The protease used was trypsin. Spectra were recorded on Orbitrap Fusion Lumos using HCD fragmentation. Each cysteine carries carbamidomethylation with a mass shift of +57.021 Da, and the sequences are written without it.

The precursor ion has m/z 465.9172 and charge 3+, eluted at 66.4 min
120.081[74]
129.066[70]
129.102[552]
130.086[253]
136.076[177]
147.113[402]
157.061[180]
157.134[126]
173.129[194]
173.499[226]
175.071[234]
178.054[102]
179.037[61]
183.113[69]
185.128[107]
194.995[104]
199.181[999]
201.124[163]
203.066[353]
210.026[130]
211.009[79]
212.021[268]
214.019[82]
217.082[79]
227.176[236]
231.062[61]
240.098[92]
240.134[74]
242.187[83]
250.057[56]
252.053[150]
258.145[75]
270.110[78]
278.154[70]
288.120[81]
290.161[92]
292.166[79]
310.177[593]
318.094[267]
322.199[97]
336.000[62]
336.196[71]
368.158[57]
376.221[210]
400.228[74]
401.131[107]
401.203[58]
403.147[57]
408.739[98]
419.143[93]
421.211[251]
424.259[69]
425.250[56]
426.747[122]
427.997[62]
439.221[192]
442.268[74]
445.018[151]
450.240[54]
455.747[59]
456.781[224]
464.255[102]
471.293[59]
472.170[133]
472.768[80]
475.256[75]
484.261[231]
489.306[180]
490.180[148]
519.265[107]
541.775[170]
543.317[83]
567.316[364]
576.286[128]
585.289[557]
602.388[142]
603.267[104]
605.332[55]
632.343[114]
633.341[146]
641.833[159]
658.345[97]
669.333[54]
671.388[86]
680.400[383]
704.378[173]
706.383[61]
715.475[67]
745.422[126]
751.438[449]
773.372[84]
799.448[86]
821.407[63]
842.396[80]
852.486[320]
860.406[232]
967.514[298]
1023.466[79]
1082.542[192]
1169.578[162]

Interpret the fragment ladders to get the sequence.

The precursor, m/z 465.9172 with charge state 3+, has neutral mass 1394.730 Da.

Start at 19.018 (water plus a proton) and follow the y series from the C-terminus:
y1 147.113: +128.095 = K
y2 310.177: +163.064 = Y
y3 439.221: +129.044 = E
y4 567.316: +128.095 = K
y5 680.400: +113.084 = L/I
y6 751.438: +71.038 = A
y7 852.486: +101.048 = T
y8 967.514: +115.028 = D
y9 1082.542: +115.028 = D
y10 1169.578: +87.036 = S
From the end of the y ladder to the whole peptide (MH+): 226.16 = a mass that would fit L/I + L/I

Reading, N- to C-terminus: [226.16 Da]SDDTALKEYK (unresolved stretches are given as masses). Read L as L or I.

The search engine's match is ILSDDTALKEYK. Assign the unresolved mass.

IL accounts for the 226.16 gap (calc. 226.168).
The whole peptide comes to 1394.729 Da, against 1394.730 measured.

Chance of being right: 0.99
Explained peaks: {"129.102": "y1-H2O", "130.086": "y1-NH3", "136.076": "imm(Y)", "147.113": "y1", "157.134": "int. AL-CO", "173.129": "int. LS-CO", "175.071": "int. SD-CO", "183.113": "int. LS-H2O", "185.128": "int. AL", "199.181": "a2", "201.124": "int. LS", "203.066": "int. SD", "217.082": "int. DT", "227.176": "b2", "231.062": "int. DD", "240.134": "int. KE-H2O", "242.187": "int. LK", "258.145": "int. KE", "270.110": "int. DTA-H2O", "288.120": "int. DTA", "292.166": "y2-H2O", "310.177": "y2", "318.094": "int. SDD", "376.221": "y6²⁺", "401.203": "int. DTAL", "403.147": "int. DDTA", "419.143": "int. SDDT", "421.211": "y3-H2O", "426.747": "y7²⁺", "439.221": "y3", "442.268": "int. ALKE", "475.256": "y8-H2O²⁺", "484.261": "y8²⁺", "541.775": "y9²⁺", "567.316": "y4", "576.286": "y10-H2O²⁺", "585.289": "y10²⁺", "641.833": "y11²⁺", "680.400": "y5", "751.438": "y6", "852.486": "y7", "967.514": "y8", "1082.542": "y9", "1169.578": "y10"}